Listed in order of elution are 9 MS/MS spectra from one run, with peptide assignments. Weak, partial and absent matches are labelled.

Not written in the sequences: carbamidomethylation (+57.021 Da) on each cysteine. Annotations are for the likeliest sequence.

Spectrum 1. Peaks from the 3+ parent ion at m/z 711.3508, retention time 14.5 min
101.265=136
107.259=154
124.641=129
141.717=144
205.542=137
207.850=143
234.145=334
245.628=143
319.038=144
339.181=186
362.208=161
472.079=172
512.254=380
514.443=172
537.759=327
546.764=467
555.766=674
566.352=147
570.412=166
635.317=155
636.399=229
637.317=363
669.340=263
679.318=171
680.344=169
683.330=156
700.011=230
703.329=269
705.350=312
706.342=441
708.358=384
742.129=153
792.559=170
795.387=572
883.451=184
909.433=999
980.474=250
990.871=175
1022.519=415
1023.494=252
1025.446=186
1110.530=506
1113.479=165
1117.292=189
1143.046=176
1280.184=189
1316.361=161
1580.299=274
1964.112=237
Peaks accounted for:
y2 234.145
y3 362.208
y6 637.317
y7 708.358
y8 795.387
y9 909.433
y10 1022.519
y18++ 883.451
y20++ 980.474
b11 1023.494
b11++ 512.254
b12 1110.530
b12++ 555.766
b14++ 669.340
b12-H2O++ 546.764
precursor-H2O+++ 705.350
First choice: ATGHARAPSSSSLNSATSSQSK
Estimated confidence: fairly confident
Competing matches: none
Species: Homo sapiens
Neutral mass: 2131.031 Da
Order not shown by the fragments: A1-T2, G3-H4, A5-S11, T17-S19, S21-K22

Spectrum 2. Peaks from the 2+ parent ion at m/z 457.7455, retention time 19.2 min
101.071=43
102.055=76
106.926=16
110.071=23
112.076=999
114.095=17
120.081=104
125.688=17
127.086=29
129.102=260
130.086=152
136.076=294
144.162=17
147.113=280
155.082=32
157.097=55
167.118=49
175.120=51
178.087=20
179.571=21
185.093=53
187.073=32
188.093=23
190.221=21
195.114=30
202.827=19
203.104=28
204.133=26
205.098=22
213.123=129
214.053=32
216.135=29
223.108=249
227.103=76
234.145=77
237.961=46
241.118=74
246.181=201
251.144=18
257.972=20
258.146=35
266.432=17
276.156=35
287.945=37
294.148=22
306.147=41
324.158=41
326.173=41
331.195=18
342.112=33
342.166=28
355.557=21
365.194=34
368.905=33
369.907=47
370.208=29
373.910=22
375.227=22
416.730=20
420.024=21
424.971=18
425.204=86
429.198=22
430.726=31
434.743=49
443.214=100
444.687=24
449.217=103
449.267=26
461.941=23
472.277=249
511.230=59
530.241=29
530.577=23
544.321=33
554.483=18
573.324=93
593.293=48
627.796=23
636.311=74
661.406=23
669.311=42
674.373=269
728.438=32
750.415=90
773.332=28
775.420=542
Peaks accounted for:
y1 147.113
y2 246.181
y3 375.227
y4 472.277
y5 573.324
y6 674.373
y7 775.420
b2 241.118
b3 342.166
b4 443.214
b6 669.311
y1-H2O 129.102
y1-NH3 130.086
b2-H2O 223.108
b3-H2O 324.158
b4-H2O 425.204
a1 112.076
a2 213.123
internal-TT-H2O 185.093
internal-TT 203.104
internal-PE 227.103
internal-PEV 326.173
internal-TTPE 429.198
Imm-E 102.055
First choice: (ac)-PTTTPEVK
Estimated confidence: confident
Competing matches: none
Species: Homo sapiens
Neutral mass: 913.476 Da
Order not shown by the fragments: none

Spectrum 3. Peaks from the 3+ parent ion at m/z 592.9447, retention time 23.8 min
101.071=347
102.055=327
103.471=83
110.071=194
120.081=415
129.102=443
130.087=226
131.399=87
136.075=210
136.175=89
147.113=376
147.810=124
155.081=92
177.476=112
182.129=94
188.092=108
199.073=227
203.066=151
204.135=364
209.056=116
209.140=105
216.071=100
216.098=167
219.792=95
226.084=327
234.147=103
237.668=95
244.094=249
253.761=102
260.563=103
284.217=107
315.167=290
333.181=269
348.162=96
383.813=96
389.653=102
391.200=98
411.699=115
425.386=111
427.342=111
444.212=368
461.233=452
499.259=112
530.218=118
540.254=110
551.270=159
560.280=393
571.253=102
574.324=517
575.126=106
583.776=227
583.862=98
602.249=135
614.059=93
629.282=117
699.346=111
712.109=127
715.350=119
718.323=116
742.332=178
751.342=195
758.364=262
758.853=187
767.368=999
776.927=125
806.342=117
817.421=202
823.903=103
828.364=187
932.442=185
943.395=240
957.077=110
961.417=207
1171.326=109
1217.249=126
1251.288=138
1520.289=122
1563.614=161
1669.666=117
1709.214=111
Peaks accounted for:
y1 147.113
y2 204.135
y3 333.181
y4 461.233
y5 574.324
y8 932.442
y10++ 583.776
y13++ 767.368
b2 244.094
b6 758.364
b10++ 602.249
y1-H2O 129.102
y1-NH3 130.087
y3-H2O 315.167
y4-NH3 444.212
y13-NH3++ 758.853
b2-H2O 226.084
b7-NH3 828.364
b8-NH3 943.395
a1 102.055
a2 216.098
internal-SD 203.066
Imm-Q 101.071
Imm-F 120.081
First choice: ENPRNFSDN(deam)QLQEGK
Estimated confidence: tentative
Competing matches: ENPRNFSDNQ(deam)LQEGK (doubtful); ENPRN(deam)FSDNQLQEGK (doubtful)
Species: Homo sapiens
Neutral mass: 1775.812 Da

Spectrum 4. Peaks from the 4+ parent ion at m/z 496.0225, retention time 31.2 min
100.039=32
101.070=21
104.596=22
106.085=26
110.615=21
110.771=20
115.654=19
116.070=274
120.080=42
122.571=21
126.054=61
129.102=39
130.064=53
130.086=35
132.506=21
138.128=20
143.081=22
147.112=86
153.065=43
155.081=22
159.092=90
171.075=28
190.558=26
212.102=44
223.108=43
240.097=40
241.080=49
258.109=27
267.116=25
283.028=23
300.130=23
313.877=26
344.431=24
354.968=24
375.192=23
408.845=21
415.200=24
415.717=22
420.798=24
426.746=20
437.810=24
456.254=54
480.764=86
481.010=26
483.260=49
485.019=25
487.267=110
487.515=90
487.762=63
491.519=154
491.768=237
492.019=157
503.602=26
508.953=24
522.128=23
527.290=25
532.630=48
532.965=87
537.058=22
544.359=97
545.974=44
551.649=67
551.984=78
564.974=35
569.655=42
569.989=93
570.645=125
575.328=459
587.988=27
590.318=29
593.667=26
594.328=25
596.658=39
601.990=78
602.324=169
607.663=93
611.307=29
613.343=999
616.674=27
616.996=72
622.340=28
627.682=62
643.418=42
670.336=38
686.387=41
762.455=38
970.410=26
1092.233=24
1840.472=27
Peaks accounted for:
y1 147.112
y4 544.359
y5 643.418
y13+++ 551.649
y14+++ 575.328
y15+++ 613.343
b2 258.109
y1-H2O 129.102
y1-NH3 130.086
b2-H2O 240.097
b2-NH3 241.080
a1 116.070
precursor-H2O++++ 491.519
precursor-NH3++++ 491.768
internal-GP 155.081
Imm-Q 101.070
Imm-W 159.092
precursor-NH3++++ isotope 492.019
y13+++ isotope 551.984
First choice: (ac)-TNAGPRDRELWVQRLK
Estimated confidence: fairly confident
Competing matches: none
Species: Homo sapiens
Neutral mass: 1980.061 Da
Order not shown by the fragments: G4-W11, Q13-L15

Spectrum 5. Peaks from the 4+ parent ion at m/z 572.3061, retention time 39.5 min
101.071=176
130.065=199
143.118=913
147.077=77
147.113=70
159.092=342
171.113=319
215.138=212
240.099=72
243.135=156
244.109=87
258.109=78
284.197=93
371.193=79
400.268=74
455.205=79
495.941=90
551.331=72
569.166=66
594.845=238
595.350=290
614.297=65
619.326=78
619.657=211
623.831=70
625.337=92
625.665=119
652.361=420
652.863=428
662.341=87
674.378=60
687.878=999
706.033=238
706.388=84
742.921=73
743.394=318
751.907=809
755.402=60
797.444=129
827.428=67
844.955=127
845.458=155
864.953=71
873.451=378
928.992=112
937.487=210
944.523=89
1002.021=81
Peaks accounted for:
y1 147.113
y3 400.268
y9++ 551.331
y10++ 594.845
y11++ 652.361
y12++ 687.878
y13++ 751.907
y14++ 844.955
y15++ 873.451
y16++ 937.487
y17++ 1002.021
y18+++ 706.033
b2 171.113
b3 284.197
y13-NH3++ 743.394
y15-NH3++ 864.953
a2 143.118
internal-LE-CO 215.138
internal-EQ-H2O 240.099
internal-LE 243.135
internal-GW 244.109
internal-EQ 258.109
internal-LEQ 371.193
Imm-Q 101.071
Imm-W 159.092
y10++ isotope 595.350
y11++ isotope 652.863
y14++ isotope 845.458
First choice: GILEQGWQADSTTRMVLPRK
Estimated confidence: confident
Competing matches: none
Species: Homo sapiens
Neutral mass: 2285.195 Da
Order not shown by the fragments: G1-I2, T12-L17, P18-R19

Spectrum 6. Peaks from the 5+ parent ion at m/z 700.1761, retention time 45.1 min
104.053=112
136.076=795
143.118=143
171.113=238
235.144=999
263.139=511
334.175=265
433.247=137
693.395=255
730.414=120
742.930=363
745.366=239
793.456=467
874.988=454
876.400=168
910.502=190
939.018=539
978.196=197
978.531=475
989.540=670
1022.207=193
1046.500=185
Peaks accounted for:
y13++ 693.395
y14++ 742.930
y15++ 793.456
y16++ 874.988
y17++ 910.502
y18++ 939.018
y19++ 989.540
y28+++ 978.196
b2 263.139
b3 334.175
b4 433.247
a2 235.144
internal-VA-CO 143.118
internal-VA 171.113
Imm-M 104.053
Imm-Y 136.076
y28+++ isotope 978.531
First choice: YVAVMPPHIGDQPLTGAYTVTLDGRGPSRVISK picked at isotope +1
Estimated confidence: fairly confident
Competing matches: none
Species: Homo sapiens
Neutral mass: 3495.844 Da (M+1 peak)
Order not shown by the fragments: Y1-V2, P6-L14, T21-K33

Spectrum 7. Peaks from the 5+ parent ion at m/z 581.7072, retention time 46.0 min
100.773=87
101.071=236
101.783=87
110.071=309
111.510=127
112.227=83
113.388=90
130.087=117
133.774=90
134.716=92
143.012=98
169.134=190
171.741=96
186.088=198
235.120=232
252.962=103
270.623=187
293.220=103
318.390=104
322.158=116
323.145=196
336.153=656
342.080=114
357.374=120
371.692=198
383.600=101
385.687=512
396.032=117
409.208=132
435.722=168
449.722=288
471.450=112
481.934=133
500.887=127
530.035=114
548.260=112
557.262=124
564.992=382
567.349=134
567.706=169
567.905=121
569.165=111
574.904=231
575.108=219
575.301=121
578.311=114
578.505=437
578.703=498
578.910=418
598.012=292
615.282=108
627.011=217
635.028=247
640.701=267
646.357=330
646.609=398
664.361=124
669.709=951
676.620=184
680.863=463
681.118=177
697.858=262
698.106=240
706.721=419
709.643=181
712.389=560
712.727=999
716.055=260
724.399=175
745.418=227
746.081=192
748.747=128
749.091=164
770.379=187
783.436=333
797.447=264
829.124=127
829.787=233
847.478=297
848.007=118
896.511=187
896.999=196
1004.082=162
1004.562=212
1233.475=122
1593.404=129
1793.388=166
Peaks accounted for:
y12++ 797.447
y13+++ 564.992
y14++ 896.511
y14+++ 598.012
y15+++ 640.701
y16+++ 669.709
y17+++ 712.389
y18+++ 745.418
y19+++ 783.436
y20+++ 829.124
b2 186.088
b3 323.145
b5 557.262
b6++ 336.153
b7 770.379
b7++ 385.687
b8++ 449.722
y1-NH3 130.087
y11-NH3++ 724.399
b5-NH3++ 270.623
b10-H2O++ 548.260
precursor-NH3^5 578.311
Imm-Q 101.071
Imm-H 110.071
y17+++ isotope 712.727
First choice: ANHPHNVQSQVVEAFIRWRQRFGK
Estimated confidence: fairly confident
Competing matches: none
Species: Homo sapiens
Neutral mass: 2903.500 Da
Order not shown by the fragments: A1-N2, E13-K24

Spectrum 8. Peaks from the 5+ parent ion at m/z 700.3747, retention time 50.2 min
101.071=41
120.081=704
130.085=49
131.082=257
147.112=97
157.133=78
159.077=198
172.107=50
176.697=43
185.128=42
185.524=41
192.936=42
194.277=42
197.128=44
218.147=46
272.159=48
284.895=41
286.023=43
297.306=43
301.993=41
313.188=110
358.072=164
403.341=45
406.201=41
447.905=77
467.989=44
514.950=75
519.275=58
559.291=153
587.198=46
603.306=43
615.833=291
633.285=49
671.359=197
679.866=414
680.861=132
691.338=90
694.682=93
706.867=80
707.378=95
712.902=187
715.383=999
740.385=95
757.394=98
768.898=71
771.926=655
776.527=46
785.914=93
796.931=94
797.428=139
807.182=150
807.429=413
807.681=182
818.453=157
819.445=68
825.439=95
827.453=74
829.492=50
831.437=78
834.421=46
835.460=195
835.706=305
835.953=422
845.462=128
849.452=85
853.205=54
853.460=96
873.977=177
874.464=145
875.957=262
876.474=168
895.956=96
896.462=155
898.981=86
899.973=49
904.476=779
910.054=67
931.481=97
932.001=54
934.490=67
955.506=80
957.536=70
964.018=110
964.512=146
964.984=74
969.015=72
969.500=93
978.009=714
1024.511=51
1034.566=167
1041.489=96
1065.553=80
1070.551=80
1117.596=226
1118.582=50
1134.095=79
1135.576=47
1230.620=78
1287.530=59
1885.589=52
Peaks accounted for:
y1 147.112
y2 218.147
y7 829.492
y8 957.536
y9 1117.596
y9++ 559.291
y10++ 615.833
y11++ 679.866
y12++ 715.383
y13++ 771.926
y13+++ 514.950
y14++ 845.462
y15++ 873.977
y16++ 931.481
y19++ 1065.553
b2 159.077
b3 272.159
b13++ 712.902
b15++ 818.453
b16++ 875.957
b17++ 904.476
b18++ 978.009
b19++ 1034.566
b21++ 1134.095
y1-NH3 130.085
y11-NH3++ 671.359
y12-NH3++ 706.867
b17-NH3++ 895.956
b18-H2O++ 969.015
b18-NH3++ 969.500
a2 131.082
internal-AL-CO 157.133
internal-AL 185.128
internal-LAQ 313.188
Imm-Q 101.071
Imm-F 120.081
b17-NH3++ isotope 896.462
First choice: SALSIVRQNREIGPNDGFLAQLCQLNDRLAK picked at isotope +1
Estimated confidence: fairly confident
Competing matches: none
Species: Homo sapiens
Neutral mass: 3496.837 Da (M+1 peak)
Order not shown by the fragments: S1-A2, S4-I12, P14-N15, L25-L29

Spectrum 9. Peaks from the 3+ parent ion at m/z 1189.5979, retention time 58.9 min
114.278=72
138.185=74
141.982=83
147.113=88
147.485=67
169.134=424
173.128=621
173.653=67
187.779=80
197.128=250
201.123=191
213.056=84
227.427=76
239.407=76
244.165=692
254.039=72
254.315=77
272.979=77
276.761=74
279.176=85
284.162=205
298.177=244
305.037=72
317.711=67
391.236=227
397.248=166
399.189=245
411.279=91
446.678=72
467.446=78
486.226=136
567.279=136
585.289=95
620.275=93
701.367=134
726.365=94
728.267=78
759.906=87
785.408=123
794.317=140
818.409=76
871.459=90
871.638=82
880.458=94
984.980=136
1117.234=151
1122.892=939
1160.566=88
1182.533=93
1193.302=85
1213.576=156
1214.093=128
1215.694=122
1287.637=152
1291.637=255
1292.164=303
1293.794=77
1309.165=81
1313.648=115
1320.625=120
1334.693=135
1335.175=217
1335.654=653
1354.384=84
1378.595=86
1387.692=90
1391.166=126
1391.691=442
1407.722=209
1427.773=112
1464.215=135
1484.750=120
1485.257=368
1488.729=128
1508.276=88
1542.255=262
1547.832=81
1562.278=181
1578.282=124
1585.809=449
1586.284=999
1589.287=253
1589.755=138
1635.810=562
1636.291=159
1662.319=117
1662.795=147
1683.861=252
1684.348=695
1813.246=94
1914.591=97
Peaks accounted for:
y1 147.113
y2 244.165
y3 391.236
y5 701.367
y10 1287.637
y21++ 1291.637
y22++ 1335.175
y23++ 1391.691
y25++ 1484.750
y26++ 1542.255
y29++ 1683.861
y29+++ 1122.892
b2 201.123
b3 298.177
b4 397.248
b8 785.408
b29++ 1662.319
y9-NH3++ 585.289
b15-NH3 1585.809
a2 173.128
internal-PVS 284.162
internal-PVSD 399.189
y25++ isotope 1485.257
First choice: SLPVSDSVLSGFEQRVQEAHLTEDQIFYFPK
Estimated confidence: fairly confident
Competing matches: none
Species: Homo sapiens
Neutral mass: 3565.772 Da
Order not shown by the fragments: S1-L2, S7-V8, G11-L21, T22-I26, F27-Y28

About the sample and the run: The biological material was derived from Homo sapiens. The proteins had been digested by trypsin. Fragment ions were generated by HCD.